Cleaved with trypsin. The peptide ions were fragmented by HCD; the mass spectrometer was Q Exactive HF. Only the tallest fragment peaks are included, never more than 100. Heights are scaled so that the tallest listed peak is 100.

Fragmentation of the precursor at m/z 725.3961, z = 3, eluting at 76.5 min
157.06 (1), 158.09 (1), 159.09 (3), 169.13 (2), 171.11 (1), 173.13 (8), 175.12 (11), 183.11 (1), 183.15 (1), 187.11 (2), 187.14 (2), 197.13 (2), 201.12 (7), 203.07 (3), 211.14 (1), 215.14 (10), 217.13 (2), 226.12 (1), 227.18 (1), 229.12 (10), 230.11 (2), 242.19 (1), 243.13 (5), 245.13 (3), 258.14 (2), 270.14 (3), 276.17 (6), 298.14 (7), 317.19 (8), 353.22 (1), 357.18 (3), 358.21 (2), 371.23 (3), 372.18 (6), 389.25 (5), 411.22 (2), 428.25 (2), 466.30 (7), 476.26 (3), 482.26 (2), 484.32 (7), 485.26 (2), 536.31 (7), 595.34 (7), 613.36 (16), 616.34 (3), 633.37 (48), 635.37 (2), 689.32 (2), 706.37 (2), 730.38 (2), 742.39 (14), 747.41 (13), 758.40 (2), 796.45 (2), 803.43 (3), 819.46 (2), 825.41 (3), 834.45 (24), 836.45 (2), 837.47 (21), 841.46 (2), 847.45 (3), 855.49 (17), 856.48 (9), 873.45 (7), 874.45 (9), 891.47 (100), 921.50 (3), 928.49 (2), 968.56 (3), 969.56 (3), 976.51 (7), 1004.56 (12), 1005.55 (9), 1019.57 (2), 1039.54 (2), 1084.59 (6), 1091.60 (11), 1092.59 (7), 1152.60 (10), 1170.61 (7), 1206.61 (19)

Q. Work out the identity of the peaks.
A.
158.09: y(1)-NH3
171.11: int LG
173.13: int SL-CO
175.12: y(1)
183.11: int SL-H2O
201.12: int SL
203.07: int DS
215.14: a(2)
217.13: int PF-CO
227.18: int LI
229.12: int ID
242.19: int IK
243.13: b(2)
245.13: int PF
258.14: int SLG
276.17: y(2)
317.19: y(5) 2+
353.22: b(3)-H2O
358.21: int PFL
371.23: b(3)
372.18: int LEE
389.25: y(3)
428.25: b(7) 2+
466.30: b(4)-H2O
484.32: b(4)
485.26: int LEEL
536.31: y(4)
595.34: b(5)-H2O
613.36: b(5)
616.34: y(5)-NH3
633.37: y(5)
730.38: y(6)-NH3
742.39: b(6)
747.41: y(6)
834.45: y(7)
837.47: b(7)-H2O
855.49: b(7)
873.45: y(8)-H2O
874.45: y(8)-NH3
891.47: y(8)
968.56: b(8)
969.56: b(8) isotope
1004.56: y(9)
1091.60: y(10)
1152.60: b(10)-H2O
1170.61: b(10)
1206.61: y(11)

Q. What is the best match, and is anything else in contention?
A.
#1 EIKLEELIDSLGSNPFLTR | 0.99

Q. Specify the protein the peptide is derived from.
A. HAUS augmin-like complex subunit 6 (HAUS6, Q7Z4H7), residues 560 to 578.

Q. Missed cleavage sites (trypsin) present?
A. The enzyme failed to cut after K3, giving a count of 1.

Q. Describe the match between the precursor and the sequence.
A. The theoretical m/z is 725.3950, which gives an error of +1.6 ppm.